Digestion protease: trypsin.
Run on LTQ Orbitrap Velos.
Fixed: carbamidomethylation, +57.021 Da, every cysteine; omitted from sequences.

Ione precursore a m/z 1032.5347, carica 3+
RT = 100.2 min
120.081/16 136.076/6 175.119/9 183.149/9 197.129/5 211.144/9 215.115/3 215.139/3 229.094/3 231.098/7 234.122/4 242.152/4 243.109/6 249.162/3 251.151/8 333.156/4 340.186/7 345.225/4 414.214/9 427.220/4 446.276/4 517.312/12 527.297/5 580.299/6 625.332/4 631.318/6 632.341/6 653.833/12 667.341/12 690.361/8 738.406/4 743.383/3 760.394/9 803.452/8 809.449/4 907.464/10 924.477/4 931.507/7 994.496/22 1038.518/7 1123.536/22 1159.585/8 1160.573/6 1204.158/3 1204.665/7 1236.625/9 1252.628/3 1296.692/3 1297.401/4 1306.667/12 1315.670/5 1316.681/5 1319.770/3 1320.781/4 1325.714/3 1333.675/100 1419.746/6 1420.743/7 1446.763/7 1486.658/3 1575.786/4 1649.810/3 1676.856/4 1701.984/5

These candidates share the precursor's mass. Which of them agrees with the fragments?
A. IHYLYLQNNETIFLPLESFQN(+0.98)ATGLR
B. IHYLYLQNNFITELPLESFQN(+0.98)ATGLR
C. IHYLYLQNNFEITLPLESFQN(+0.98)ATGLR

B (IHYLYLQNNFITELPLESFQN(+0.98)ATGLR). Matched b and y ions by option: 22 for A, 27 for B and 24 for C.

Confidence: 98%
Fragment ions: 120.081 is Imm-F, 136.076 is Imm-Y, 175.119 is y_1, 183.149 is LP-CO internal, 197.129 is IT-H2O internal, 211.144 is LP internal, 215.115 is QN-CO internal, 215.139 is IT internal, 229.094 is NN internal, 231.098 is TE internal, 242.152 is LQ internal, 243.109 is QN internal, 251.151 is b_2, 340.186 is ELP internal, 345.225 is y_3, 414.214 is b_3, 427.220 is PLES internal, 446.276 is y_4, 517.312 is y_5, 527.297 is b_4, 580.299 is b_9 2+, 632.341 is y_6, 653.833 is b_10 2+, 667.341 is y_12 2+, 690.361 is b_5, 760.394 is y_7, 803.452 is b_6, 907.464 is y_8, 931.507 is b_7, 994.496 is y_9, 1123.536 is y_10, 1159.585 is b_9, 1236.625 is y_11, 1306.667 is b_10, 1315.670 is y_12-H2O, 1316.681 is y_12-H2O M+1, 1333.675 is y_12, 1419.746 is b_11, 1420.743 is b_11 M+1, 1446.763 is y_13, 1575.786 is y_14, 1649.810 is b_13, 1676.856 is y_15